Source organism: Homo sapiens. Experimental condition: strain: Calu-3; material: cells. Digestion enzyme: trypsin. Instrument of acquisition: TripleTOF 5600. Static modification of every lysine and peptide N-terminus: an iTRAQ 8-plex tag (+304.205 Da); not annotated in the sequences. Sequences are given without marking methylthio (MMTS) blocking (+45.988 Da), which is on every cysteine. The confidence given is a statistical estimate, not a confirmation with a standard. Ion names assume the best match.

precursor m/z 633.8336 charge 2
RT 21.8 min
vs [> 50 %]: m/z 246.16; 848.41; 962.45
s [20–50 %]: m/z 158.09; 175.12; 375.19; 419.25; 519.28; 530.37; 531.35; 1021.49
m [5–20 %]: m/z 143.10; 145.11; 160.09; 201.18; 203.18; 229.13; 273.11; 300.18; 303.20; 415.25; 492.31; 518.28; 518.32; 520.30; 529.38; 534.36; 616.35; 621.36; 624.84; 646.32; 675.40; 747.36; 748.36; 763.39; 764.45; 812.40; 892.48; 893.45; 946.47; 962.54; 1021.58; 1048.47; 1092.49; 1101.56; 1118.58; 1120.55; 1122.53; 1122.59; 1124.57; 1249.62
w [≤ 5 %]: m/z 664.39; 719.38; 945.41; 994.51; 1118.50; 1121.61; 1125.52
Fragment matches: 158.09 = y1-NH3; 175.12 = y1; 229.13 = y2-NH3; 246.16 = y2; 375.19 = y3; 419.25 = b1; 492.31 = a2; 520.30 = b2; 621.36 = b3; 646.32 = y6; 747.36 = y7; 848.41 = y8; 892.48 = b6
Best match: NTTAAEEAR
Confidence: secure, 99%
Competing matches: n/a
Mods: only the fixed ones; Chemical formula: C44[13C]7H87N16[15N]O20; Calculated mass: 1265.6518 Da; Error: +0.6 ppm; Intensity explained: 34%; From protein: Importin-5 (IPO5, O00410); Taxon: Homo sapiens